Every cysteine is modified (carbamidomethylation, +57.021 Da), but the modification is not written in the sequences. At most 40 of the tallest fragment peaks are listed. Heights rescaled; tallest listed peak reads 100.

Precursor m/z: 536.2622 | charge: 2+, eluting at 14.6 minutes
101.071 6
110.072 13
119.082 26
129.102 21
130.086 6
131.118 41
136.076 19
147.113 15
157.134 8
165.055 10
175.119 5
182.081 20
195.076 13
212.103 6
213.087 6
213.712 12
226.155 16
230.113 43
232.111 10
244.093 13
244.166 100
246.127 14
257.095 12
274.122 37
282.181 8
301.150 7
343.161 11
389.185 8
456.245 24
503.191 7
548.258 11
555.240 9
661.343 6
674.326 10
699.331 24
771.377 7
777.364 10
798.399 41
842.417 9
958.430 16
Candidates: {"LCVNEPDPK": "confident, 99%"}
Elemental formula: C45H74N12O16S
Monoisotopic mass: 1070.5066 Da
Bonds covered: 6 of 8
Peptide ends: one end was not made by the enzyme
Fragment assignments:
101.071 6 ?
110.072 13 ?
119.082 26 ?
129.102 21 y(1)-H2O
130.086 6 y(1)-NH3
131.118 41 ?
136.076 19 ?
147.113 15 y(1)
157.134 8 ?
165.055 10 ?
175.119 5 ?
182.081 20 ?
195.076 13 ?
212.103 6 ?
213.087 6 int(PD)
213.712 12 ?
226.155 16 y(2)-H2O
230.113 43 ?
232.111 10 ?
244.093 13 int(NE)
244.166 100 y(2)
246.127 14 a(2)
257.095 12 ?
274.122 37 b(2)
282.181 8 ?
301.150 7 ?
343.161 11 int(VNE)
389.185 8 ?
456.245 24 y(4)
503.191 7 int(CVNE)
548.258 11 ?
555.240 9 ?
661.343 6 ?
674.326 10 ?
699.331 24 y(6)
771.377 7 ?
777.364 10 ?
798.399 41 y(7)
842.417 9 ?
958.430 16 y(8)

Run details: Sample source (organism): Legionella pneumophila. The peptides come from proteins digested with trypsin. Spectra from Q Exactive, fragmentation method HCD.